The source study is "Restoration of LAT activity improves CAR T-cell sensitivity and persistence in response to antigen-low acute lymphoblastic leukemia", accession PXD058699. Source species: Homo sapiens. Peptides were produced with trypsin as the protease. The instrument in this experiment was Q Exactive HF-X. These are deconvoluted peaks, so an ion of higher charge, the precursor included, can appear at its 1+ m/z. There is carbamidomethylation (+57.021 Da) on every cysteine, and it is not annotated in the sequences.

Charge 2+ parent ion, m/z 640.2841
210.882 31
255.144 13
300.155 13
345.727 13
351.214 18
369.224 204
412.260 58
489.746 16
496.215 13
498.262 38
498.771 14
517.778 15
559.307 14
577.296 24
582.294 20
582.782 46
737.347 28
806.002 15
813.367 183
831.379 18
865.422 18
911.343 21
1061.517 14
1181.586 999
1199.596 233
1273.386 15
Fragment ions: y(3)+ at 369.224 | b(3)+ at 300.155 | b(7)+ at 911.343 | y(2)-NH3+ at 255.144 | y(3)-H2O+ at 351.214 | y(8)-H3PO4++ at 498.262 | b(7)-H3PO4+ at 813.367
Best hit: GELQCRS[+79.9663]PPR
Reliability: 90%
Other possibilities: nothing close
PTMs: phosphorylation on S7 | Formula: C48H83N18O19PS | Calculated monoisotopic mass: 1278.5540 Da | Precursor mass error: -0.3 ppm | Explained intensity: 23% | Protein: TBC1 domain family member 10A (TBC1D10A, Q9BXI6) | Taxon: Homo sapiens | Neutral mass: 1278.554 Da